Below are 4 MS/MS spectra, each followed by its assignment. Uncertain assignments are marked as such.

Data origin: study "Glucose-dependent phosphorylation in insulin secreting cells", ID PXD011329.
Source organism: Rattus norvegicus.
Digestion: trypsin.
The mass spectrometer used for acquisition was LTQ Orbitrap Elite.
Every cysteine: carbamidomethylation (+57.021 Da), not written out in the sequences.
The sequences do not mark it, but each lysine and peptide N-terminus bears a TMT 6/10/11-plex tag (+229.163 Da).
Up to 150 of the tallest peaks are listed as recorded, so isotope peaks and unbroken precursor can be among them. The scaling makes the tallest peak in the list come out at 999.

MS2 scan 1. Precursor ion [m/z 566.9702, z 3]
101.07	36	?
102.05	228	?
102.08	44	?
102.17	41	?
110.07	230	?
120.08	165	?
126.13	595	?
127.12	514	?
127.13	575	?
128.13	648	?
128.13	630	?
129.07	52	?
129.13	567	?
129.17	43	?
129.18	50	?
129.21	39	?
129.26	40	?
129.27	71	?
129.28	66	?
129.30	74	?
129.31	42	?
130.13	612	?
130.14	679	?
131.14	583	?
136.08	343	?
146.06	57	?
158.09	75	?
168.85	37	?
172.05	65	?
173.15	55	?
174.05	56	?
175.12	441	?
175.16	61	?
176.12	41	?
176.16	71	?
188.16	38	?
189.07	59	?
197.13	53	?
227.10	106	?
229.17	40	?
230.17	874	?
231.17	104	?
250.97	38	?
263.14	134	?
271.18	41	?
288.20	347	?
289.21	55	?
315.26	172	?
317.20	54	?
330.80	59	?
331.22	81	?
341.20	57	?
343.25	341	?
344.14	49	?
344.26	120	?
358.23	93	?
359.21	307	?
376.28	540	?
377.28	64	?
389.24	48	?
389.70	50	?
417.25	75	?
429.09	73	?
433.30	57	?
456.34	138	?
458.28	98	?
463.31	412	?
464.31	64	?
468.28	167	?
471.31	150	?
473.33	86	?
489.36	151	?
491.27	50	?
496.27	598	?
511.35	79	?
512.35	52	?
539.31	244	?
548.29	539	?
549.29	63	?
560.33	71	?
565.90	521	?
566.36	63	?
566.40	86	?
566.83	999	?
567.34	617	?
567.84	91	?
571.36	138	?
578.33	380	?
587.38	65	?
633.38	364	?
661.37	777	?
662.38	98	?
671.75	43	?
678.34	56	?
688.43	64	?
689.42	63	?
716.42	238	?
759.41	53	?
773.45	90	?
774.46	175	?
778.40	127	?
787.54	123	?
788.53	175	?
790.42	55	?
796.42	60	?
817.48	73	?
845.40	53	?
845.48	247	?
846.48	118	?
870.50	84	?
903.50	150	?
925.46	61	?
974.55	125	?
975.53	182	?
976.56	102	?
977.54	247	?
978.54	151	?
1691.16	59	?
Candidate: unknown

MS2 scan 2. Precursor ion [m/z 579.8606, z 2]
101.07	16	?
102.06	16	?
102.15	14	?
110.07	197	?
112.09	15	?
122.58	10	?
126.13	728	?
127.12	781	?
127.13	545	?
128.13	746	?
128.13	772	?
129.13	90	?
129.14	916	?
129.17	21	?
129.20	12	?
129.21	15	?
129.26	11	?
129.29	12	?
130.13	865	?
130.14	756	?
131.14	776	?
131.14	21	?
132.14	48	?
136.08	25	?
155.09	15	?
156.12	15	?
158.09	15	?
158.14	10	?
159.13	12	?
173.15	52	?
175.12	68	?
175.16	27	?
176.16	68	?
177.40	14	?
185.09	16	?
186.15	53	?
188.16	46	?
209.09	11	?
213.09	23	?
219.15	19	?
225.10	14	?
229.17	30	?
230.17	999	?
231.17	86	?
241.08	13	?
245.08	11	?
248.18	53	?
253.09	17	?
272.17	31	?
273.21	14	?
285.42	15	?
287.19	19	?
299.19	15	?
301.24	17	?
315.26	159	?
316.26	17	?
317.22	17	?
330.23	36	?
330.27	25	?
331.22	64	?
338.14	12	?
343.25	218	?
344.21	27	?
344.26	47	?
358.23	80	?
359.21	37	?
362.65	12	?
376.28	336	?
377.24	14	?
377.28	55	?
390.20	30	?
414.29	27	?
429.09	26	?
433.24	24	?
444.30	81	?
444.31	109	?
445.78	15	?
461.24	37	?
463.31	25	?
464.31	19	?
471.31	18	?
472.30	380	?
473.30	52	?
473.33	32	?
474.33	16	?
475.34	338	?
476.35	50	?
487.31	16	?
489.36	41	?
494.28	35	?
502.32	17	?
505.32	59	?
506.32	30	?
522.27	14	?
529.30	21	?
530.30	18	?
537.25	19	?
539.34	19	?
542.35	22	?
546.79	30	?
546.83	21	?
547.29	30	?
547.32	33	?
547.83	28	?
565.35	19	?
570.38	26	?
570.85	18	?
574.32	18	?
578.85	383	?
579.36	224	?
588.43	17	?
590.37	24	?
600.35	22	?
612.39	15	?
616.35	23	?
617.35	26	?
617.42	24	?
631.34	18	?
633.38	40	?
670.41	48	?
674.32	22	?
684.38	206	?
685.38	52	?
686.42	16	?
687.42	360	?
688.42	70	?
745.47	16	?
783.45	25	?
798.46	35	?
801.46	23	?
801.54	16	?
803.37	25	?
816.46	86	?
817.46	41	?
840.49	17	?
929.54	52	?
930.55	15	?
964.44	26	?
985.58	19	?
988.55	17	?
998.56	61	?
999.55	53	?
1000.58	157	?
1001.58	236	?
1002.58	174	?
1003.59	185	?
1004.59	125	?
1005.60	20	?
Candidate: none found

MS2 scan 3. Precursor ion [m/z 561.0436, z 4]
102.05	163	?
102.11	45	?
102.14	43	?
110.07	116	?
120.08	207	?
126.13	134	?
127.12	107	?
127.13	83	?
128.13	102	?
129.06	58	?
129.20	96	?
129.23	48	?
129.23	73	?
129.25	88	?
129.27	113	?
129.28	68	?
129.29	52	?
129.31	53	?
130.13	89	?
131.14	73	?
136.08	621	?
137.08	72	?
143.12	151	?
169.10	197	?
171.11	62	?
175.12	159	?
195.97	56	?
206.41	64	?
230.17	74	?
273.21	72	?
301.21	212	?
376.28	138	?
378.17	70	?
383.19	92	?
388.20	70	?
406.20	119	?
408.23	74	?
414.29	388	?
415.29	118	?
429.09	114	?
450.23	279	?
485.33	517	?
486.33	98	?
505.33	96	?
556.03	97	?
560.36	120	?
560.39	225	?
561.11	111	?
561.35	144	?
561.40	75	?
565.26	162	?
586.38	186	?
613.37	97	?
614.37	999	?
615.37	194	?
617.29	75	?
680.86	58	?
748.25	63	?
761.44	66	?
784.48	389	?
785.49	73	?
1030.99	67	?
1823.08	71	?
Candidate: not identified

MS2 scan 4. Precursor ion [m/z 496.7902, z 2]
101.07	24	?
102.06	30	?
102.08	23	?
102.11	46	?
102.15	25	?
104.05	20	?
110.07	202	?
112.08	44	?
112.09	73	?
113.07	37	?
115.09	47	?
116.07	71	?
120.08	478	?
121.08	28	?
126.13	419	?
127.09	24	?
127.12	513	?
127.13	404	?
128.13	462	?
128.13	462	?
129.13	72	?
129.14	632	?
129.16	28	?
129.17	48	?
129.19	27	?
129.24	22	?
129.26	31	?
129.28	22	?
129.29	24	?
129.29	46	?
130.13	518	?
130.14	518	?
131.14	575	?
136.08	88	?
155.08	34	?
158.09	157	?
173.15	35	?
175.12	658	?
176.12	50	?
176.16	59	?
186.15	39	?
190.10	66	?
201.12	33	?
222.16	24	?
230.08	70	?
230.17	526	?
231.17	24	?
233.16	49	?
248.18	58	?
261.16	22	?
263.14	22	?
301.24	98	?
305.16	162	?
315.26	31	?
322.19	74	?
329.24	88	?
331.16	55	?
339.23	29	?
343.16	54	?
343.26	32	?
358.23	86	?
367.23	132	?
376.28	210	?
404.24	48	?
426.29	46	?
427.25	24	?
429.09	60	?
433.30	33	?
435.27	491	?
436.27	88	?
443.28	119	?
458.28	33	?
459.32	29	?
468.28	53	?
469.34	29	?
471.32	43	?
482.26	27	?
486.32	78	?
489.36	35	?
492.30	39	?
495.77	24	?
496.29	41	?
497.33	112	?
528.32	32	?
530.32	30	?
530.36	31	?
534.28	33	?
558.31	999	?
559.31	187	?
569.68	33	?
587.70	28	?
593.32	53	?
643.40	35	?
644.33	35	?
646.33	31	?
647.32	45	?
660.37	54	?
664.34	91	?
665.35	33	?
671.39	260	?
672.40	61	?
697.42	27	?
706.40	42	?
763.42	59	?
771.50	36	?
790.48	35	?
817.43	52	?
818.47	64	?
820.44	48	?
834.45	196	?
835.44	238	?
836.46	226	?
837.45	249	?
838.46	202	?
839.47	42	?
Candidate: unassigned